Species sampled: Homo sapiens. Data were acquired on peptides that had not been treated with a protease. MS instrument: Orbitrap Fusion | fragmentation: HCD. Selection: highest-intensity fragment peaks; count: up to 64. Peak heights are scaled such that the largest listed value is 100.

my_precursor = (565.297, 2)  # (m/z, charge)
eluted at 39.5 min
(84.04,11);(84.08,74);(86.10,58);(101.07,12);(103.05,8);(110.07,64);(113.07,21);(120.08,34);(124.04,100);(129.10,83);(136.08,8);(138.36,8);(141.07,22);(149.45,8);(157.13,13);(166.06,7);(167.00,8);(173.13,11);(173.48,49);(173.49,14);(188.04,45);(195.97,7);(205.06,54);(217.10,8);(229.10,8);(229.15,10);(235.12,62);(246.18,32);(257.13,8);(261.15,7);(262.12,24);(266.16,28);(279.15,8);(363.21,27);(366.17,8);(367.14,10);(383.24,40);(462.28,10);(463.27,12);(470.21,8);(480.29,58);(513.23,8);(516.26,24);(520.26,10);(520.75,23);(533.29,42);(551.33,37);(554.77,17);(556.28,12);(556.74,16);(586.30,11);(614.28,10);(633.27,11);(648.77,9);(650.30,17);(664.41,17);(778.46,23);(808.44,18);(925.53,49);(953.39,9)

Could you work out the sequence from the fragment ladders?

Given a precursor m/z of 565.297 and a charge of 2+, the neutral mass equals 1128.579 Da.

y series, C-terminal residue first, counted from water plus a proton (19.018):
y2 246.18: +227.16 = tentatively K + V, order unknown
y3 383.24: +137.06 = H
y4 480.29: +97.05 = P
y5 551.33: +71.04 = A
y6 664.41: +113.08 = L/I
y7 778.46: +114.05 = N
y8 925.53: +147.07 = F
MH+ minus the last y ion: 204.06 = tentatively C + T, or G + M(+15.99), order unknown

b series | from N-terminus | start H+ (1.007):
b2 205.06: +204.05 = tentatively C + T, or G + M(+15.99), order unknown
b 650.30: +445.24 = an unread stretch

Sequence with mass gaps: {204.05}FNLAPH{227.16}. Each L may be isoleucine.

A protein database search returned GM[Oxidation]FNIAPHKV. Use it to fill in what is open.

204.05 Da is GM[Oxidation], whose residues add up to 204.057.
227.16 Da is KV, whose residues add up to 227.163.
Total: 1128.575 Da calculated, 1128.579 Da from the precursor.

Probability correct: 99%
Interpreted peaks:
| m/z | ion |
|---|---|
| 84.08 | immonium K-NH3 |
| 86.10 | immonium L/I |
| 110.07 | immonium H |
| 120.08 | immonium F |
| 141.07 | b2-CH4SO |
| 205.06 | b2 |
| 229.15 | y2-NH3 |
| 246.18 | y2 |
| 363.21 | internal PHK |
| 383.24 | y3 |
| 462.28 | y4-H2O |
| 463.27 | y8(2+) |
| 480.29 | y4 |
| 533.29 | prec-CH4SO(2+) |
| 551.33 | y5 |
| 586.30 | b6-CH4SO |
| 633.27 | b6-NH3 |
| 650.30 | b6 |
| 664.41 | y6 |
| 778.46 | y7 |
| 925.53 | y8 |